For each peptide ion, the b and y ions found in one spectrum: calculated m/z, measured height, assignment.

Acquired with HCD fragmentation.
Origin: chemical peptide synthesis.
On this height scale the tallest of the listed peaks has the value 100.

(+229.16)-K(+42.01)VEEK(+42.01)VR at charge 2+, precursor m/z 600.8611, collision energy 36
175.1190; 100 "y1"
400.2757; 75 "b1"
444.2929; 41 "y3"
464.2711; 10 "b5^2+"
499.3441; 36 "b2"
573.3355; 48 "y4"
628.3867; 41 "b3"
702.3781; 29 "y5"
757.4293; 57 "b4"
801.4465; 76 "y6"
927.5349; 91 "b5"
1026.6033; 35 "b6"

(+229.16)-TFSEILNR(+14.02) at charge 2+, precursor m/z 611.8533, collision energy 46
189.1346; 100 "y1"
303.1775; 10 "y2"
331.2179; 40 "b1"
416.2616; 8 "y3"
478.2863; 23 "b2"
529.3456; 16 "y4"
565.3184; 32 "b3"
658.3882; 4 "y5"
694.3609; 95 "b4"
745.4203; 7 "y6"
807.4450; 16 "b5"
892.4887; 6 "y7"
920.5291; 2 "b6"

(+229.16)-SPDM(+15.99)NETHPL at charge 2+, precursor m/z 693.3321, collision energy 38
229.1547; 100 "y2"
317.2022; 19 "b1"
366.2136; 8 "y3"
529.2819; 31 "b3"
579.2584; 10 "b8^2+"
676.3173; 9 "b4"
790.3603; 6 "b5"
919.4029; 16 "b6"
1020.4506; 30 "b7"
1157.5094; 5 "b8"

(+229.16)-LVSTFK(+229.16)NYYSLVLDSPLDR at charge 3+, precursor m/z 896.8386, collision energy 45
175.1190; 80 "y1"
290.1459; 7 "y2"
343.2543; 56 "b1"
403.2299; 1 "y3"
442.3227; 25 "b2"
500.2827; 17 "y4"
529.3547; 17 "b3"
567.8680; 9 "b6^2+"
587.3148; 100 "y5"
624.8895; 19 "b7^2+"
630.4024; 13 "b4"
702.3417; 5 "y6"
706.4211; 13 "b8^2+"
777.4708; 7 "b5"
787.9528; 11 "b9^2+"
815.4258; 5 "y7"
831.4688; 18 "b10^2+"
888.0108; 3 "b11^2+"
914.4942; 5 "y8"
937.5450; 2 "b12^2+"
1027.5782; 3 "y9"
1114.6102; 6 "y10"
1248.7716; 2 "b7"
1257.6985; 1 "b18^2+"
1277.6736; 4 "y11"
1440.7369; 2 "y12"
1554.7799; 2 "y13"

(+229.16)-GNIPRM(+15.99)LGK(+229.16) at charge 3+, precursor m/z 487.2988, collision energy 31
273.6943; 5 "y3^2+"
287.1917; 4 "b1"
347.2120; 6 "y4^2+"
376.2757; 16 "y1"
384.2399; 77 "b5^2+"
401.2346; 31 "b2"
425.2625; 2 "y5^2+"
433.2972; 100 "y2"
457.7576; 8 "b6^2+"
473.7889; 12 "y6^2+"
514.3187; 87 "b3"
530.3309; 5 "y7^2+"
542.8104; 2 "b8^2+"
546.3813; 39 "y3"
587.3524; 2 "y8^2+"
611.3714; 10 "b4"
693.4167; 13 "y4"
767.4725; 2 "b5"
1084.6135; 3 "b8"

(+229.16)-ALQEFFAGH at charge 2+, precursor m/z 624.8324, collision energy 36
156.0768; 100 "y1"
213.0982; 60 "y2"
284.1353; 25 "y3"
301.2073; 10 "b1"
414.2914; 19 "b2"
431.2037; 7 "y4"
542.3500; 22 "b3"
578.2722; 3 "y5"
671.3926; 63 "b4"
818.4610; 56 "b5"
965.5294; 32 "b6"
1036.5665; 20 "b7"
1093.5880; 23 "b8"

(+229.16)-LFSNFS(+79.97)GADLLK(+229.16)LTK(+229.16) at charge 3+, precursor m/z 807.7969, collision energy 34
343.2543; 42 "b1"
376.2757; 25 "y1"
474.3363; 17 "y4^2+"
477.3234; 26 "y2"
490.3227; 17 "b2"
530.8784; 16 "y5^2+"
587.4204; 100 "y6^2+"
590.4075; 26 "y3"
644.9338; 9 "y7^2+"
680.4524; 4 "y8^2+"
691.3976; 2 "b4"
708.9631; 12 "y9^2+"
792.4623; 5 "y10^2+"
838.4661; 2 "b5"
916.4916; 4 "b12^2+"
947.6653; 10 "y4"
966.5340; 2 "y13^2+"
1060.7494; 3 "y5"
1173.8335; 2 "y6"
1248.5499; 6 "b9"

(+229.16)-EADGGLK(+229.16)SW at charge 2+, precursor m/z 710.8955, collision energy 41
359.2128; 61 "b1"
430.2499; 14 "b2"
545.2769; 100 "b3"
565.3345; 14 "b7^2+"
602.2983; 16 "b4"
608.8505; 6 "b8^2+"
649.3871; 20 "y3"
659.3198; 55 "b5"
762.4711; 7 "y4"
772.4039; 33 "b6"
819.4926; 9 "y5"
876.5141; 50 "y6"
991.5410; 13 "y7"
1062.5781; 22 "y8"

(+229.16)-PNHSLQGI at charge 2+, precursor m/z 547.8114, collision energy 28
132.1019; 3 "y1"
189.1234; 3 "y2"
317.1819; 15 "y3"
333.1821; 28 "b4^2+"
389.7241; 20 "b5^2+"
430.2660; 2 "y4"
441.2659; 4 "b2"
453.7534; 100 "b6^2+"
482.2641; 45 "b7^2+"
517.2980; 1 "y5"
578.3248; 12 "b3"
665.3568; 14 "b4"
778.4409; 31 "b5"
906.4995; 2 "b6"

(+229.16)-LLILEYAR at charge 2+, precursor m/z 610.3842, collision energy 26
175.1190; 62 "y1"
246.1561; 3 "y2"
343.2543; 54 "b1"
409.2194; 73 "y3"
456.3383; 25 "b2"
538.2620; 12 "y4"
569.4224; 37 "b3"
651.3461; 25 "y5"
682.5065; 23 "b4"
764.4301; 27 "y6"
811.5491; 100 "b5"
877.5142; 54 "y7"
974.6124; 23 "b6"
1045.6495; 36 "b7"

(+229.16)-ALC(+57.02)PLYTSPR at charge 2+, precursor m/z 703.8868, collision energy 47
175.1190; 44 "y1"
272.1717; 33 "y2"
301.2073; 100 "b1"
312.1610; 2 "y5^2+"
359.2037; 11 "y3"
414.2914; 62 "b2"
460.2514; 8 "y4"
574.3220; 85 "b3"
623.3148; 5 "y5"
671.3748; 6 "b4"
736.3988; 3 "y6"
784.4589; 17 "b5"
833.4516; 10 "y7"
947.5222; 2 "b6"
993.4822; 2 "y8"
1106.5663; 3 "y9"